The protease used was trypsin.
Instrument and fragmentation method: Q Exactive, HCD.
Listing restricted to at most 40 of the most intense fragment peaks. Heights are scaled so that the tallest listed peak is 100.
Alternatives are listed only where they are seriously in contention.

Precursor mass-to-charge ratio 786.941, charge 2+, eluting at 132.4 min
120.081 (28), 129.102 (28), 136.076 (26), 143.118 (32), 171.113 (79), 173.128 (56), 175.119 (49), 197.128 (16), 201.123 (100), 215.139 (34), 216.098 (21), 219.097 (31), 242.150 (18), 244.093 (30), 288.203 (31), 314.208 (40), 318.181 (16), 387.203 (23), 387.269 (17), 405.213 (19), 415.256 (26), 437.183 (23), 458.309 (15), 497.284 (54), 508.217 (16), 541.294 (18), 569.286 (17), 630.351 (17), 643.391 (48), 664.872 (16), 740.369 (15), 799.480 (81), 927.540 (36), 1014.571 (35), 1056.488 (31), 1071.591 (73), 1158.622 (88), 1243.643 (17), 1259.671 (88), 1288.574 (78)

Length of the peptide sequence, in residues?
16 residues long.

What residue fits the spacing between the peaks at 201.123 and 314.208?
Between the peaks lies a gap of 113.085, matching leucine or isoleucine (L/I), for which the residue mass is 113.084.

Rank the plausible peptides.
SLITSGSQGVNAAVIR, confident, 99%

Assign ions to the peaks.
143.12 [internal-AV-CO]; 171.11 [internal-AV]; 173.13 [a2]; 175.12 [y1]; 197.13 [internal-IT-H2O]; 201.12 [b2]; 215.14 [internal-IT]; 216.10 [internal-SQ]; 242.15 [internal-AAV]; 288.20 [y2]; 314.21 [b3]; 387.27 [y3]; 415.26 [b4]; 458.31 [y4]; 541.29 [b6-H2O]; 643.39 [y6]; 799.48 [y8]; 927.54 [y9]; 1014.57 [y10]; 1071.59 [y11]; 1158.62 [y12]; 1259.67 [y13]

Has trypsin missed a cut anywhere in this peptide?
Zero.

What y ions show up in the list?
y1, y2, y3, y4, y6, y8, y9, y10, y11, y12 and y13.